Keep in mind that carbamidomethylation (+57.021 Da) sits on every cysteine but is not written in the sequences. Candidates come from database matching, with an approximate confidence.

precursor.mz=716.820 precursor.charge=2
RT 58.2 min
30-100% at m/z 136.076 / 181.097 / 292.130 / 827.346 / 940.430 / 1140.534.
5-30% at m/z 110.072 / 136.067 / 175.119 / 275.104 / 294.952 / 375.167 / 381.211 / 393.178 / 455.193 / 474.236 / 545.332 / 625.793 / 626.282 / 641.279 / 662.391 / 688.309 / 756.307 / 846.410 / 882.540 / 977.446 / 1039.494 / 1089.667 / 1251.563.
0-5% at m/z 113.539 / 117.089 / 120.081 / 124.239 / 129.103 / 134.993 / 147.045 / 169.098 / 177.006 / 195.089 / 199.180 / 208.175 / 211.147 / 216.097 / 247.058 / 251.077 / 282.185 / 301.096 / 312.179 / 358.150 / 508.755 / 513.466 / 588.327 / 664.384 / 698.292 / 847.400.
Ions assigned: 175.119 = y(1), 312.179 = y(2), 588.327 = y(4), 846.410 = y(6), 977.446 = y(7), 292.130 = b(2), 455.193 = b(3), 625.793 = y(9)-H2O++, 626.282 = y(9)-NH3++, 275.104 = b(2)-NH3, 110.072 = imm(H), 136.076 = imm(Y)
Leading candidate: YQYMEEIYHR with an M+1 precursor, probable, 90%
Formula: C65H90N16O19S
Calculated mass: 1430.6289 Da
Matched intensity: 39%
Bond coverage: 6 of 9
Source protein: Squalene synthase (FDFT1, P37268)
Residues: 339-348
Order taken from the database: Y1-Q2, I7-Y8

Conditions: Species: Homo sapiens. Fragmentation mode: HCD.